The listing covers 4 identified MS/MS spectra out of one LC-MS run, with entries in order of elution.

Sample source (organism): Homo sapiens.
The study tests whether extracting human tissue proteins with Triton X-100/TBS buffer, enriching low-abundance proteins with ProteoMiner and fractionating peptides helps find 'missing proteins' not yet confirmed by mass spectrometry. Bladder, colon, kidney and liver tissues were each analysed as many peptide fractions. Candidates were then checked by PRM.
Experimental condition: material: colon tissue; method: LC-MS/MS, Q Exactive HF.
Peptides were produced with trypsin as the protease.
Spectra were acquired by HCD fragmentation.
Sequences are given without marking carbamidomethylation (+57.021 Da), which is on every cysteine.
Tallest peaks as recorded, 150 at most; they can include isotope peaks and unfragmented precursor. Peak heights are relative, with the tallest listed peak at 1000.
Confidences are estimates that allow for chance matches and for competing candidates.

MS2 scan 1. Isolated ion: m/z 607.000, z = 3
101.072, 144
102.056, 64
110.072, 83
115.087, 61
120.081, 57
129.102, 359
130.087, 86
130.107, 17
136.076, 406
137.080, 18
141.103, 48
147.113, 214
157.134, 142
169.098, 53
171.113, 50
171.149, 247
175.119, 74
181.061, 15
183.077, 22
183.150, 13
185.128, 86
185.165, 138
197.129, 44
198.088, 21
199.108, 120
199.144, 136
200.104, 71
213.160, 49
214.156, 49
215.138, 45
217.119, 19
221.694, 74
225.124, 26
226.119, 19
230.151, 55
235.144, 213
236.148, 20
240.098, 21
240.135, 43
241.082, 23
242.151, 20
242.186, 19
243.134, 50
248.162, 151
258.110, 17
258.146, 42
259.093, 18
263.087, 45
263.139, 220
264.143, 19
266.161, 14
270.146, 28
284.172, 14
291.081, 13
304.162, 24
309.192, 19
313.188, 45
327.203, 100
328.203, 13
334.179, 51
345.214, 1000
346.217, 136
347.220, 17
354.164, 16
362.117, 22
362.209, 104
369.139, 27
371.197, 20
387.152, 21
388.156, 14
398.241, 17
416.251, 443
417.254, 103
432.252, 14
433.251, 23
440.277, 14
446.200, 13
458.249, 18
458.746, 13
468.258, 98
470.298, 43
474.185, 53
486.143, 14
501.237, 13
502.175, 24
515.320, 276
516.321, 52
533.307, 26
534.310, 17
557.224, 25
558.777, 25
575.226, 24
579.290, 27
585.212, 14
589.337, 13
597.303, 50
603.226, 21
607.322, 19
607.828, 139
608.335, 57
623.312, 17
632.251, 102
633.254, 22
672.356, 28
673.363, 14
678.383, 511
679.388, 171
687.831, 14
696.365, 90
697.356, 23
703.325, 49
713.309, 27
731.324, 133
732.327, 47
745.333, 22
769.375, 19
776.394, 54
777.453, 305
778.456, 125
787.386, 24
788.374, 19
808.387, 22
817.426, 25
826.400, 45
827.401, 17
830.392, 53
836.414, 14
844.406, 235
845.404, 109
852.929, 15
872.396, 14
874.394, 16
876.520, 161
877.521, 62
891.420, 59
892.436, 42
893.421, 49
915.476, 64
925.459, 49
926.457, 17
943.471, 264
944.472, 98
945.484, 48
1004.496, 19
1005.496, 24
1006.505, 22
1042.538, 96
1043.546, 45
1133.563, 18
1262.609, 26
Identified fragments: 147.113 y1 +K | 248.162 y2 +T | 345.214 y3 +P | 416.251 y4 +A | 515.320 y5 +V | 678.383 y6 +Y | 777.453 y7 +V | 876.520 y8 +V | 213.160 b2 +VL | 470.298 b4 +KE | 672.356 b6 +SD | 787.386 b7 +D | 844.406 b8 +G | 943.471 b9 +V | 1042.538 b10 +V | 129.102 y1-H2O | 130.087 y1-NH3 | 230.151 y2-H2O | 327.203 y3-H2O | 398.241 y4-H2O | 769.375 b7-H2O | 826.400 b8-H2O | 925.459 b9-H2O | 185.165 a2 | 915.476 a9 | 141.103 int. AP-CO | 169.098 int. AP | 171.113 int. VA | 171.149 int. VV-CO | 199.108 int. PT | 199.144 int. VV | 235.144 int. VY-CO | 240.135 int. KE-H2O | 242.186 int. LK | 258.146 int. KE | 263.139 int. VY | 270.146 int. APT | 334.179 int. YVA | 362.209 int. VVY | 387.152 int. DDGV | 102.056 imm E | 136.076 imm Y | 130.107 y1-H2O M+1 | 137.080 imm Y M+1 | 236.148 int. VY-CO M+1 | 264.143 int. VY M+1 | 328.203 y3-H2O M+1 | 346.217 y3 M+1 | 347.220 y3 M+2 | 417.254 y4 M+1 | 516.321 y5 M+1 | 673.363 b6 M+1 | 679.388 y6 M+1 | 778.456 y7 M+1 | 827.401 b8-H2O M+1 | 845.404 b8 M+1 | 877.521 y8 M+1 | 926.457 b9-H2O M+1 | 944.472 b9 M+1 | 945.484 b9 M+2 | 1043.546 b10 M+1
Sequence: VLKESDDGVVVYVAPTK [confident]
Modified residues: none
Formula: C82H135N19O27
Cleavages seen: 13 of 16

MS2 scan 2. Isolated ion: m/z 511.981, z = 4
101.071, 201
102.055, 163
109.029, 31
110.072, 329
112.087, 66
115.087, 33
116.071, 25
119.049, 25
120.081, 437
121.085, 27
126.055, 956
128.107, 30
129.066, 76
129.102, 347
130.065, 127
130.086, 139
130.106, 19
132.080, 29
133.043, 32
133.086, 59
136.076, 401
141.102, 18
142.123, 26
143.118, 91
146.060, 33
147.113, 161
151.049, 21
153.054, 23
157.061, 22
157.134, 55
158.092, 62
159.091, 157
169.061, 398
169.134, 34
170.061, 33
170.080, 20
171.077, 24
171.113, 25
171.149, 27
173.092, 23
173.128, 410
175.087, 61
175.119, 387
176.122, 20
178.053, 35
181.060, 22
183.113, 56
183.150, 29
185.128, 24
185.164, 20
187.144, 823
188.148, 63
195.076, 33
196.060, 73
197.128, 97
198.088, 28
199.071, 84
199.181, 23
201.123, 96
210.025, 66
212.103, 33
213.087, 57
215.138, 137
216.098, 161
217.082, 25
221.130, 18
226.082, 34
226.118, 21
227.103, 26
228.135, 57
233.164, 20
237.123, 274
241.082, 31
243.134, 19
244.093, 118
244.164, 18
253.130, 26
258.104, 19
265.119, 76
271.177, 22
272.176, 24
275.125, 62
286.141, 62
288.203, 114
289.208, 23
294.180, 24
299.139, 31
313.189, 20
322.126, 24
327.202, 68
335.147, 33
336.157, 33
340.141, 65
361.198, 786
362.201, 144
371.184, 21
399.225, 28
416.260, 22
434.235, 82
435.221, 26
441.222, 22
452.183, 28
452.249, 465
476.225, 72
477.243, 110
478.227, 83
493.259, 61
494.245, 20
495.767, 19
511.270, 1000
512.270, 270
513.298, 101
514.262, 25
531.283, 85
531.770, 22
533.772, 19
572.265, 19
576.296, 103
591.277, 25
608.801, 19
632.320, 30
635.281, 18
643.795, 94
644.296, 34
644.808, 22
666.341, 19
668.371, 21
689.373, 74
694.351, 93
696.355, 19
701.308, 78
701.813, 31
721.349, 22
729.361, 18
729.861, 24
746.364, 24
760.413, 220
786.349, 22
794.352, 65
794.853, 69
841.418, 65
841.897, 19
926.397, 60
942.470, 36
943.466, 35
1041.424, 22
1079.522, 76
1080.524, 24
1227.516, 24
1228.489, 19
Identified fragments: 175.119 y1 +R | 361.198 y2 +W | 476.225 y3 +D | 632.320 y5 +GV | 746.364 y6 +N | 643.795 y10^2 | 701.308 y11^2 +D | 794.352 y12^2 +W | 215.138 b2 +TL | 158.092 y1-NH3 | 591.277 y9-H2O^2 | 635.281 y10-NH3^2 | 197.128 b2-H2O | 187.144 a2 | 102.055 imm E | 110.072 imm H | 112.087 imm R-NH3 | 133.043 imm C(cam) | 159.091 imm W | 176.122 y1 M+1 | 188.148 a2 M+1 | 362.201 y2 M+1 | 644.296 y10^2 M+1 | 701.813 y11^2 M+1 | 794.853 y12^2 M+1
Sequence: TLNEWDSRHCNGVDWR [confident]
Modified residues: only the fixed ones
Formula: C86H125N29O28S
Cleavages seen: 9 of 15

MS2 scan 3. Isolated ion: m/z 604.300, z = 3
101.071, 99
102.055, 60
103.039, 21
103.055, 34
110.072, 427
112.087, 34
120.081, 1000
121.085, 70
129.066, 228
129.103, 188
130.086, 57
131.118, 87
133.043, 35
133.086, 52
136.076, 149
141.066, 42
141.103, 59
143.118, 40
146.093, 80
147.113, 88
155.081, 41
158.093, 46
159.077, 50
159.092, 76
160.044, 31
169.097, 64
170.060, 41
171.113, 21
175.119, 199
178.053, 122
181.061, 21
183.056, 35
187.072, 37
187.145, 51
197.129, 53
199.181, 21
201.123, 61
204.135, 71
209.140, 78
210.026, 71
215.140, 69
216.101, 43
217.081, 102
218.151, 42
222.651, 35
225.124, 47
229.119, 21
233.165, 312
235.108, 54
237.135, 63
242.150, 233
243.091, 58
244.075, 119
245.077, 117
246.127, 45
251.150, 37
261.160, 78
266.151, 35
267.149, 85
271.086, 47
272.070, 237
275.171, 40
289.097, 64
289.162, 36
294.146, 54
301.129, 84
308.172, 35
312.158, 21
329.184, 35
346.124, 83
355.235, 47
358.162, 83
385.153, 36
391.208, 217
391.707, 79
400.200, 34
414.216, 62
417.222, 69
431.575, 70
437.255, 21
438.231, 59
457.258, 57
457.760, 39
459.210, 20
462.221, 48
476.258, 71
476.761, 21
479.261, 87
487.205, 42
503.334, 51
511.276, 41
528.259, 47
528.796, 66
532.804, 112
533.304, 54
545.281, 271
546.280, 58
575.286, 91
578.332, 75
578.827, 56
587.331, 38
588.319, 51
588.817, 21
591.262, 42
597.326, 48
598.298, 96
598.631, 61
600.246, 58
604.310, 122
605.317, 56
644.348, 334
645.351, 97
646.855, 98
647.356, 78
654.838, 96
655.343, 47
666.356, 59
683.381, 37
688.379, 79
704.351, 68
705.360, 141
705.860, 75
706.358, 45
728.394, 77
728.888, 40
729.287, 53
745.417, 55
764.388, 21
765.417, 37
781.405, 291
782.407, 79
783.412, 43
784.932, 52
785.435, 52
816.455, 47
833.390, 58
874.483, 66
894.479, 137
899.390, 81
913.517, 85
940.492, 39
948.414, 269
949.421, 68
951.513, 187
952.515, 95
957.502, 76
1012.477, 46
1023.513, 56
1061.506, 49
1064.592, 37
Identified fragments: 175.119 y1 +R | 289.162 y2 +N | 417.222 y3 +Q | 545.281 y4 +Q | 644.348 y5 +V | 781.405 y6 +H | 391.208 y6^2 | 951.513 y8 +GL | 476.258 y8^2 | 1064.592 y9 +L | 532.804 y9^2 | 597.326 y10^2 +E | 654.838 y11^2 +D | 705.360 y12^2 +T | 289.097 b2 +QC | 158.093 y1-NH3 | 528.259 y4-NH3 | 764.388 y6-NH3 | 588.319 y10-H2O^2 | 271.086 b2-H2O | 272.070 b2-NH3 | 385.153 b3-NH3 | 600.246 b5-H2O | 729.287 b6-H2O | 899.390 b8-H2O | 1012.477 b9-H2O | 101.071 a1 | 598.298 precursor-H2O^3 | 308.172 int. GLH | 346.124 int. TDE | 358.162 int. DEL | 459.210 int. LTDE | 102.055 imm E | 110.072 imm H | 112.087 imm R-NH3 | 133.043 imm C(cam) | 391.707 y6^2 M+1 | 476.761 y8^2 M+1 | 533.304 y9^2 M+1 | 546.280 y4 M+1 | 588.817 y10-H2O^2 M+1 | 598.631 precursor-H2O^3 M+1 | 645.351 y5 M+1 | 655.343 y11^2 M+1 | 705.860 y12^2 M+1 | 706.358 y12^2 M+2 | 782.407 y6 M+1 | 783.412 y6 M+2 | 952.515 y8 M+1
Sequence: QCLTDELGLHVQQNR [confident]
Modified residues: only the fixed ones
Formula: C74H123N25O26S
Cleavages seen: 12 of 14

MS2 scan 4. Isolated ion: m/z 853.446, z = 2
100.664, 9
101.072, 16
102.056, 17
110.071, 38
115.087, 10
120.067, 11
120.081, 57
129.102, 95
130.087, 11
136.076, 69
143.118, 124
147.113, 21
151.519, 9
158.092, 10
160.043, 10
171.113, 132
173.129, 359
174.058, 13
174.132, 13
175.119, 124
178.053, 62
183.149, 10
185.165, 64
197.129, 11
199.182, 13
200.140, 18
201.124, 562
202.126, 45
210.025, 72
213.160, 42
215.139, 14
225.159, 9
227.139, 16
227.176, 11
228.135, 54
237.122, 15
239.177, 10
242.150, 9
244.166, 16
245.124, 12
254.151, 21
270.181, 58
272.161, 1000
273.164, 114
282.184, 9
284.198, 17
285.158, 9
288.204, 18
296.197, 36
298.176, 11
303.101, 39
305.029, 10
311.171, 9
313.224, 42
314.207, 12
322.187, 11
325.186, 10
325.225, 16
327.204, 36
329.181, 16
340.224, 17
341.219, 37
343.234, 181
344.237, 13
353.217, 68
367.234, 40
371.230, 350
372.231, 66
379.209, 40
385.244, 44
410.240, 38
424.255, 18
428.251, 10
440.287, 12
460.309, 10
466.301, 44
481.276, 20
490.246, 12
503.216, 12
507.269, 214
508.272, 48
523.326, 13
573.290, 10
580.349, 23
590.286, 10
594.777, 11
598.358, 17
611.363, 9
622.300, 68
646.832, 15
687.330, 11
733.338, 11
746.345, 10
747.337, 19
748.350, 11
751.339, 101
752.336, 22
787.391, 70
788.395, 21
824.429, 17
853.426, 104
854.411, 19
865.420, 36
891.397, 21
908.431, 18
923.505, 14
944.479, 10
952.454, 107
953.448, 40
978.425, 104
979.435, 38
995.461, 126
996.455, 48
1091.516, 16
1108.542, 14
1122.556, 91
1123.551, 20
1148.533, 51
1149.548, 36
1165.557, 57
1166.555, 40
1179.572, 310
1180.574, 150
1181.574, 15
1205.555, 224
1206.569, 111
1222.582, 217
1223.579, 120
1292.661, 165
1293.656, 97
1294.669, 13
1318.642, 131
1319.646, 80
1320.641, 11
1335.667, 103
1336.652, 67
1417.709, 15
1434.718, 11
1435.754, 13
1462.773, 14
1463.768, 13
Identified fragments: 175.119 y1 +R | 322.187 y2 +F | 379.209 y3 +G | 507.269 y4 +Q | 622.300 y5 +D | 751.339 y6 +E | 908.431 y7 +R[+0.9840] | 995.461 y8 +S | 1108.542 y9 +I | 1165.557 y10 +G | 1222.582 y11 +G | 1335.667 y12 +I | 1434.718 y13 +V | 201.124 b2 +TV | 272.161 b3 +A | 371.230 b4 +V | 598.358 b7 +IGG | 158.092 y1-NH3 | 490.246 y4-NH3 | 891.397 y7-NH3 | 978.425 y8-NH3 | 1091.516 y9-NH3 | 1148.533 y10-NH3 | 1205.555 y11-NH3 | 1318.642 y12-NH3 | 1417.709 y13-NH3 | 254.151 b3-H2O | 353.217 b4-H2O | 466.301 b5-H2O | 523.326 b6-H2O | 580.349 b7-H2O | 173.129 a2 | 244.166 a3 | 343.234 a4 | 143.118 int. VA-CO | 171.113 int. VA | 185.165 int. VI-CO | 213.160 int. VI | 228.135 int. IGG | 245.124 int. SR[+0.9840] | 270.181 int. VAV | 284.198 int. AVI | 327.204 int. VIGG | 341.219 int. AVIG | 101.072 imm Q | 102.056 imm E | 120.081 imm F | 174.132 a2 M+1 | 202.126 b2 M+1 | 273.164 b3 M+1 | 344.237 a4 M+1 | 372.231 b4 M+1 | 508.272 y4 M+1 | 752.336 y6 M+1 | 979.435 y8-NH3 M+1 | 1166.555 y10 M+1 | 1223.579 y11 M+1 | 1319.646 y12-NH3 M+1 | 1320.641 y12-NH3 M+2
Sequence: TVAVIGGISR[+0.9840]EDQGFR [confident]
Modified residues: citrullination on R10
Formula: C73H120N22O25
Cleavages seen: 14 of 15